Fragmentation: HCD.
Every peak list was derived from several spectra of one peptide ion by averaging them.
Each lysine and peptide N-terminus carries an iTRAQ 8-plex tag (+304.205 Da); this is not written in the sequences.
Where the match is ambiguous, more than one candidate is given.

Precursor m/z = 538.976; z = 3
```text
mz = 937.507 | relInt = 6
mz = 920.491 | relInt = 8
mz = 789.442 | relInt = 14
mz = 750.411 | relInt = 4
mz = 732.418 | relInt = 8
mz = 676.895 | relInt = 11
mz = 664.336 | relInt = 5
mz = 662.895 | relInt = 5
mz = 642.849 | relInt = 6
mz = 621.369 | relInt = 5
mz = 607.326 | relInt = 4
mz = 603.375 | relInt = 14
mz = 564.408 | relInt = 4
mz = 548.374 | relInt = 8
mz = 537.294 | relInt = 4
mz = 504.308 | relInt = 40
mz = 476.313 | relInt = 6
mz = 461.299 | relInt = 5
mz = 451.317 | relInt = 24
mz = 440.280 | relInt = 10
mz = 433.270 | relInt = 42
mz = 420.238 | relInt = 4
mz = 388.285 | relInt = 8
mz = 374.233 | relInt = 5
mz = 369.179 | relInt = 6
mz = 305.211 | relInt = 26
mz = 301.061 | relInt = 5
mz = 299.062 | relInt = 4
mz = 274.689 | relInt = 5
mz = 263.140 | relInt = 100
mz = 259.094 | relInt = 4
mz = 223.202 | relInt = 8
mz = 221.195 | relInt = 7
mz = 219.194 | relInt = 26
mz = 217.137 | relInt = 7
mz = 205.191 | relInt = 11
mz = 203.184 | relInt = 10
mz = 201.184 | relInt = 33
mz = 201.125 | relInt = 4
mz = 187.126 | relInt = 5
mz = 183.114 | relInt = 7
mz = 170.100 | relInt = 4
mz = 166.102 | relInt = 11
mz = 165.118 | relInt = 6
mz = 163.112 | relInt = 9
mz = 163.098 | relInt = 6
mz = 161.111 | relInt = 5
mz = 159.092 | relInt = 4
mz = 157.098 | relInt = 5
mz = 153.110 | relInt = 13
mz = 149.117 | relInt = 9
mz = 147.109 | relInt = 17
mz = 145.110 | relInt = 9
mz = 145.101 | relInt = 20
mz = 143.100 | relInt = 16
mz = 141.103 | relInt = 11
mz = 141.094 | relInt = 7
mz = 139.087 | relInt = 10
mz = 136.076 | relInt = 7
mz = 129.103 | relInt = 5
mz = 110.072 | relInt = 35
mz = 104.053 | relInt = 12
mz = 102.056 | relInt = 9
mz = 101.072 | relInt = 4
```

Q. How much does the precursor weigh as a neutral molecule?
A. 1613.906 Da; that is (m/z − 1.00728) times 3.

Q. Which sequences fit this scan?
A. QAVEGMKPF (prob. 0.99)

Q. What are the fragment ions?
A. 263.140 -> y2, 433.270 -> b1, 504.308 -> b2, 603.375 -> b3, 732.418 -> b4, 789.442 -> b5, 920.491 -> b6, 676.895 -> b7^2, 476.313 -> a2, 621.369 -> internal GMK, 750.411 -> internal EGMK, 101.072 -> Q immonium, 102.056 -> E immonium, 104.053 -> M immonium, 305.211 -> tag ion

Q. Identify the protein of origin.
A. Aminomethyltransferase (gcvT, P27248), residues 166 to 174.